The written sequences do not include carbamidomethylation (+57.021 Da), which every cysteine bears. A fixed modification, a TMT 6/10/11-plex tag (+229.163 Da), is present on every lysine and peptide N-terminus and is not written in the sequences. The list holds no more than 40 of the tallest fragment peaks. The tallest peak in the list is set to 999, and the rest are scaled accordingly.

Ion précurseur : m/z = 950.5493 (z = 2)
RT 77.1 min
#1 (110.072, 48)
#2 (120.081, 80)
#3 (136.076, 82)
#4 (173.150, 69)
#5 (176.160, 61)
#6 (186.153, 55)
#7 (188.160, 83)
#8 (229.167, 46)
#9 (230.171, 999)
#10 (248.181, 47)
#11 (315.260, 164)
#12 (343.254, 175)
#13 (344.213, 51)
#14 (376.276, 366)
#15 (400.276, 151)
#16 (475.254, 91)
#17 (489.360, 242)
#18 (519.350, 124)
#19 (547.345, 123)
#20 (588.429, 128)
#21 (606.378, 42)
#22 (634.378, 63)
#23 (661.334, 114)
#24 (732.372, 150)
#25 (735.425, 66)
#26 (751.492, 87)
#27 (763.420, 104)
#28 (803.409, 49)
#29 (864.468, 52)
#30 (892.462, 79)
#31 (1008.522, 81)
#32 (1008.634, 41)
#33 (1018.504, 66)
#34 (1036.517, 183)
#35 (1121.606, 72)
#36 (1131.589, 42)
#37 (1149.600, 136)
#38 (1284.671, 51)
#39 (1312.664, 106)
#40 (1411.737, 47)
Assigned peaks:
| m/z | ion |
|---|---|
| 376.276 | y1 |
| 489.360 | y2 |
| 588.429 | y3 |
| 751.492 | y4 |
| 1008.634 | y7 |
| 343.254 | b1 |
| 400.276 | b2 |
| 547.345 | b3 |
| 634.378 | b4 |
| 763.420 | b5 |
| 892.462 | b6 |
| 1036.517 | b8 |
| 1149.600 | b9 |
| 1312.664 | b10 |
| 1411.737 | b11 |
| 1018.504 | b8-H2O |
| 1131.589 | b9-H2O |
| 315.260 | a1 |
| 519.350 | a3 |
| 606.378 | a4 |
| 735.425 | a5 |
| 864.468 | a6 |
| 1008.522 | a8 |
| 1121.606 | a9 |
| 1284.671 | a10 |
| 120.081 | imm. F |
| 136.076 | imm. Y |
| 230.171 | tag ion |
Candidate peptides:
* LGFSEEGSLYVLK | almost certain
Precursor error: +4.3 ppm; Share of listed intensity explained: 82%; Bond coverage: 11 of 12; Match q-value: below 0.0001; Protein: Calsequestrin-2 (Casq2, O09161); Protein positions: 106-118

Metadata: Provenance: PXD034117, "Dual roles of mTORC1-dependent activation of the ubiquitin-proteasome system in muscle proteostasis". The analysed material came from Mus musculus. Digestion enzyme: trypsin. For these measurements the instrument was Q Exactive HF.